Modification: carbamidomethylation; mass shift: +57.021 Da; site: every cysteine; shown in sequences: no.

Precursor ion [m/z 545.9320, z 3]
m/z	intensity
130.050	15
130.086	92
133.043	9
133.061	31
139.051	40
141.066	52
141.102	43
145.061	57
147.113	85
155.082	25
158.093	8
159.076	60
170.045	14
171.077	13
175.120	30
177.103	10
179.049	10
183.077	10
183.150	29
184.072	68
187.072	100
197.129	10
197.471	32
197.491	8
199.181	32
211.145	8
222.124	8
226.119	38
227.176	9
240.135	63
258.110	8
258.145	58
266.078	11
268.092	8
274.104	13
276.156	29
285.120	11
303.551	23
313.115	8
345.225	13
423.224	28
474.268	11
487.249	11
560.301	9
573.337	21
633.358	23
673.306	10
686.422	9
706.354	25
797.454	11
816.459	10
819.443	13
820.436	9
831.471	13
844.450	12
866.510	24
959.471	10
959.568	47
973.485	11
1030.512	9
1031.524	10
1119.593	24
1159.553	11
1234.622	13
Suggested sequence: GSGEADCGLRPLFEK
Estimated probability: 99%
Modifications: only the fixed ones; Explained intensity: 36%; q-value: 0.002; Protein match: Prothrombin (F2, F7BFJ1); Observed mass: 1634.774 Da; Cleavage: one end was not made by the enzyme
Identified fragments:
130.086	y1-NH3
133.043	imm(C(cam))
145.061	b2
147.113	y1
184.072	b3-H2O
258.110	int. GEA
258.145	y2-H2O
274.104	int. SGE
276.156	y2
313.115	b4-H2O
423.224	y3
560.301	y9++
633.358	y5
959.568	y8
1119.593	y9
1234.622	y10

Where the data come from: Material from Equus caballus was analysed. Peptides were generated by digestion with trypsin. Instrument: Q Exactive HF.